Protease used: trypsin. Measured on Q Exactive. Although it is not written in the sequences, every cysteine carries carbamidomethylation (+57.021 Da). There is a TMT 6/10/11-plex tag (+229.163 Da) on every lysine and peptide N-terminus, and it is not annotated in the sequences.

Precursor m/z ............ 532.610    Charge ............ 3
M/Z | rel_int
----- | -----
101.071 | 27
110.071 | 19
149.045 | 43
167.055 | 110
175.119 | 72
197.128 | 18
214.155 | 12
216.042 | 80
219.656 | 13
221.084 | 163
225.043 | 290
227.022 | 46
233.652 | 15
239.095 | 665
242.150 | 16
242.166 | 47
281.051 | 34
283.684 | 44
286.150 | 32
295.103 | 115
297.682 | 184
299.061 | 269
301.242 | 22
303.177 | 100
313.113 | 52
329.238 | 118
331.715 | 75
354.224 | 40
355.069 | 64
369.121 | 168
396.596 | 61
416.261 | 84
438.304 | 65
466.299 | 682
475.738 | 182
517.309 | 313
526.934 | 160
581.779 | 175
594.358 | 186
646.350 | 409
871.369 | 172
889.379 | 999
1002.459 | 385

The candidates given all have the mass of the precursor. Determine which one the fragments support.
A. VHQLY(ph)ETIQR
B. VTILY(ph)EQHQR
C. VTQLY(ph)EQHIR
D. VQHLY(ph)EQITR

A, VHQLY(ph)ETIQR.

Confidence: 99%
Interpreted peaks: 175.119 y1 | 303.177 y2 | 416.261 y3 | 517.309 y4 | 646.350 y5 | 889.379 y6 | 1002.459 y7 | 329.238 b1 | 466.299 b2 | 233.652 b2 2+ | 594.358 b3 | 297.682 b3 2+ | 354.224 b4 2+ | 475.738 b5 2+ | 286.150 y2-NH3 | 871.369 y6-H2O | 581.779 b7-H2O 2+ | 301.242 a1 | 438.304 a2 | 526.934 precursor-NH3 3+ | 214.155 internal QL-CO | 242.150 internal QL | 101.071 imm Q | 110.071 imm H | 216.042 imm Y(ph)